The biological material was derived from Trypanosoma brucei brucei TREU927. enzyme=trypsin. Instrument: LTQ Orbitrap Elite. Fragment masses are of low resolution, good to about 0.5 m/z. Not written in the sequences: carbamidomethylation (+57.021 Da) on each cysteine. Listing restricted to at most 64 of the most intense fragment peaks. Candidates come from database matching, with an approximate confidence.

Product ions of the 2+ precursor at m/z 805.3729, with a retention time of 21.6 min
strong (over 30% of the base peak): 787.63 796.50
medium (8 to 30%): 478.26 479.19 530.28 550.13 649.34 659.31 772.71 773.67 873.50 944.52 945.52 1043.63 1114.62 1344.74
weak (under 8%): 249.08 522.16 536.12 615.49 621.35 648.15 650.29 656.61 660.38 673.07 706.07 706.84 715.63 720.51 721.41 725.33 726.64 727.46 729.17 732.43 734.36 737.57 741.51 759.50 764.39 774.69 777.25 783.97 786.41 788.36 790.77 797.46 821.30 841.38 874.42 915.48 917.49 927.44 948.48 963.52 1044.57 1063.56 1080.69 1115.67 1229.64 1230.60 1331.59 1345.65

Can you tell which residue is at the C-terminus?
Arginine, symbol R.

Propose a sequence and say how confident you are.
  QHDDAVATLEHMSR (confidence 99%)

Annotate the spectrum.
530.28 (y(4)) | 659.31 (y(5)) | 873.50 (y(7)) | 944.52 (y(8)) | 1043.63 (y(9)) | 1114.62 (y(10)) | 1229.64 (y(11)) | 615.49 (y(11)(2+)) | 1344.74 (y(12)) | 741.51 (y(13)(2+)) | 1080.69 (b(10)) | 927.44 (y(8)-17) | 249.08 (b(2)-17) | 478.26 (b(4)-18) | 479.19 (b(4)-17) | 550.13 (b(5)-17) | 649.34 (b(6)-17) | 821.30 (b(8)-17) | 1063.56 (b(10)-17) | 1331.59 (b(12)-17) | 796.50 (prec-18(2+)) | 650.29 (b(6)-17 M+1) | 660.38 (y(5) M+1) | 874.42 (y(7) M+1) | 945.52 (y(8) M+1) | 1044.57 (y(9) M+1) | 1115.67 (y(10) M+1) | 1230.60 (y(11) M+1) | 1345.65 (y(12) M+1)

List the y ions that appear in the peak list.
y4, y5, y7, y8, y9, y10, y11, y12 and y13.

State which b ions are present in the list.
b10.